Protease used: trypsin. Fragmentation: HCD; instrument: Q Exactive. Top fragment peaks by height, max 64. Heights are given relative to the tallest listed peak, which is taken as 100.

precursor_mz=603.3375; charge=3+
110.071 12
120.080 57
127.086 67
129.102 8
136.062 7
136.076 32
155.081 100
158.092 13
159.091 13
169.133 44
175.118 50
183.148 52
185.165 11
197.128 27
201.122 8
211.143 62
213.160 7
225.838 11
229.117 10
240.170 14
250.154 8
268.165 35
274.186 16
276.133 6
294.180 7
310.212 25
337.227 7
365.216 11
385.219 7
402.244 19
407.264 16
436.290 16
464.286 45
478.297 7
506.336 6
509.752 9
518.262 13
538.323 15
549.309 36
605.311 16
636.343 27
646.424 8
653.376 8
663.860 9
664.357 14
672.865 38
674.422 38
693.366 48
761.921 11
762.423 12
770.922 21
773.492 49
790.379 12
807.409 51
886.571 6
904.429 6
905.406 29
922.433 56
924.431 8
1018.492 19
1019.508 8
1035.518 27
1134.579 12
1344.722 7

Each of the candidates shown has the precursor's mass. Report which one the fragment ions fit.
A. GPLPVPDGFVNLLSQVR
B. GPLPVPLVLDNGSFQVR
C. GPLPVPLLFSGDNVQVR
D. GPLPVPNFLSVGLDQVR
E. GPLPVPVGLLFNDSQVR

GPLPVPLVLDNGSFQVR, listed as B. Matched b and y ions: 11 for A, 21 for B, 12 for C, 10 for D and 10 for E.

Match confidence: 99%
Assignments:
- imm(F), 120.080
- a2, 127.086
- b2, 155.081
- y1-17, 158.092
- internal-PV-28, 169.133
- y1, 175.118
- internal-PL-28, 183.148
- internal-LV-28, 185.165
- internal-PV, 197.128
- internal-LD-28, 201.122
- internal-PL, 211.143
- internal-LV, 213.160
- internal-LD, 229.117
- a3, 240.170
- b3-18, 250.154
- b3, 268.165
- y2, 274.186
- internal-FQ, 276.133
- internal-PVP, 294.180
- internal-LPV, 310.212
- b4, 365.216
- y3-17, 385.219
- y3, 402.244
- internal-PLPV, 407.264
- a5, 436.290
- b5, 464.286
- internal-PVPLV, 506.336
- y9-17^2, 509.752
- y9^2, 518.262
- internal-PLVLD, 538.323
- y4, 549.309
- y5, 636.343
- a7, 646.424
- y12-18^2, 663.860
- y12-17^2, 664.357
- y12^2, 672.865
- b7, 674.422
- y6, 693.366
- y14-18^2, 761.921
- y14-18^2 M+1, 762.423
- y14^2, 770.922
- b8, 773.492
- y7-17, 790.379
- y7, 807.409
- b9, 886.571
- y8-18, 904.429
- y8-17, 905.406
- y8, 922.433
- y9-17, 1018.492
- y9, 1035.518
- y10, 1134.579
- y12, 1344.722